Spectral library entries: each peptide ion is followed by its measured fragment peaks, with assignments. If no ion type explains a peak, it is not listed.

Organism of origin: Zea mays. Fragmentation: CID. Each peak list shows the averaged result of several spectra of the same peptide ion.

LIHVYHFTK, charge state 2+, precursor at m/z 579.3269
248.160; 6 = y2
346.222; 9 = b3-H2O
364.228; 46 = b3
395.224; 14 = y3
435.303; 10 = a4
448.188; 11 = int YHF
455.741; 9 = b7 2+
457.228; 11 = y7-H2O 2+
463.297; 18 = b4
466.235; 100 = y7 2+
513.278; 5 = int IHVY
522.776; 31 = y8 2+
532.278; 28 = y4
537.247; 12 = int HVYH
547.255; 7 = int VYHF
570.309; 14 = parent-H2O 2+
626.357; 13 = b5
677.336; 12 = y5-H2O
695.340; 86 = y5
735.425; 8 = a6
763.415; 31 = b6
777.381; 6 = y6-NH3
794.408; 84 = y6
882.492; 5 = a7
910.484; 10 = b7
913.451; 9 = y7-H2O
931.464; 60 = y7
1011.522; 5 = b8
P(correct): 99%

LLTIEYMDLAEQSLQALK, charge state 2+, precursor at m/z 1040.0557
310.206; 20 = b3-H2O
328.219; 31 = b3
331.228; 25 = y3
423.290; 35 = b4-H2O
441.298; 28 = b4
459.284; 43 = y4
542.351; 20 = a5
570.340; 57 = b5
659.401; 59 = y6
715.393; 31 = b6-H2O
733.399; 37 = b6
787.454; 58 = y7
864.440; 20 = b7
916.496; 74 = y8
979.471; 39 = b8
987.535; 100 = y9
1031.037; 41 = parent-H2O 2+
1092.551; 28 = b9
1100.616; 23 = y10
1215.638; 35 = y11
1346.681; 32 = y12
P(correct): 99%

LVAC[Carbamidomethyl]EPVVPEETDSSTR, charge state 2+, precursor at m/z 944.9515
361.111; 10 = int AC[Carbamidomethyl]E
416.226; 5 = a4
444.220; 9 = b4
450.221; 5 = y4
545.268; 9 = a5
573.261; 61 = b5
658.810; 13 = y12 2+
666.294; 6 = y6
670.312; 6 = b6
723.330; 7 = y13 2+
741.388; 4 = a7
769.380; 28 = b7
795.335; 5 = y7
803.344; 10 = y14 2+
838.863; 14 = y15 2+
840.453; 7 = a8
868.446; 73 = b8
924.377; 4 = y8
935.934; 6 = parent-H2O 2+
1021.428; 100 = y9
1120.497; 14 = y10
1316.616; 32 = y12
1445.651; 4 = y13
P(correct): 99%

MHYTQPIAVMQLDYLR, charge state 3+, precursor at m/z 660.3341
379.660; 24 = b6 2+
451.259; 17 = y3
471.723; 27 = b8 2+
566.287; 65 = y4
643.256; 34 = b5-H2O
679.367; 72 = y5
807.423; 100 = y6
871.398; 32 = b7
938.462; 96 = y7
942.438; 69 = b8
1037.530; 53 = y8
1041.506; 41 = b9
1108.565; 67 = y9
P(correct): 99%

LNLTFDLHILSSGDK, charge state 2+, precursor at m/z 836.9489
319.155; 25 = y3
341.210; 65 = b3
493.214; 42 = y5
606.298; 81 = y6
625.341; 29 = b11-H2O 2+
676.363; 29 = a6
704.354; 57 = b6
780.399; 55 = y14 2+
839.422; 54 = y8-NH3
856.441; 100 = y8
1084.549; 40 = y10
1231.615; 36 = y11
1354.729; 25 = b12
P(correct): 99%